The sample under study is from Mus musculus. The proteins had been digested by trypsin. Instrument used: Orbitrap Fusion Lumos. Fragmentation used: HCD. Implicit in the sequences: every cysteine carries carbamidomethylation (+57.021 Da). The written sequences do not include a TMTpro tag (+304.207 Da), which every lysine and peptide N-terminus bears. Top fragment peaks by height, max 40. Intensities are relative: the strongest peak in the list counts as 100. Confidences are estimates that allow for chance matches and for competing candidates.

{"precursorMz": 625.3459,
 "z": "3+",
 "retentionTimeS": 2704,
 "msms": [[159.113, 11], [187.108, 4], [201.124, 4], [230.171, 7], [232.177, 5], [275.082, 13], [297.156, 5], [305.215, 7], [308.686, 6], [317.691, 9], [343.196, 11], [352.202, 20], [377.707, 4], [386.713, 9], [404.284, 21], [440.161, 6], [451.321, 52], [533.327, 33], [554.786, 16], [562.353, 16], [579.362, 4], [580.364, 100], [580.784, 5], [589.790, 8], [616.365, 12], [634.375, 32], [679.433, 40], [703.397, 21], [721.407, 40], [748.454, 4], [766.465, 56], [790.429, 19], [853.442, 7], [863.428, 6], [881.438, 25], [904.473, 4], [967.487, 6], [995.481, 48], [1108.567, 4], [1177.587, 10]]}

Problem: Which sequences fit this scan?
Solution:
1. VETSCNLSVEK | 99%

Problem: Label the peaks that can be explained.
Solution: 451.32 = y1 +K; 580.36 = y2 +E; 679.43 = y3 +V; 766.47 = y4 +S; 404.28 = b1 +V; 533.33 = b2 +E; 634.38 = b3 +T; 721.41 = b4 +S; 881.44 = b5 +C; 995.48 = b6 +N; 1108.57 = b7 +L; 562.35 = y2-H2O; 748.45 = y4-H2O; 616.37 = b3-H2O; 703.40 = b4-H2O; 863.43 = b5-H2O; 1177.59 = b8-H2O; 853.44 = a5; 967.49 = a6; 159.11 = SV-CO internal; 187.11 = SV internal; 201.12 = LS internal; 275.08 = CN internal; 305.22 = intact tag

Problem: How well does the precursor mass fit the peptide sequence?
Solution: With a calculated m/z of 625.3443, the error comes to +2.5 ppm.

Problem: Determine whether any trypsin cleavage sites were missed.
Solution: It has none.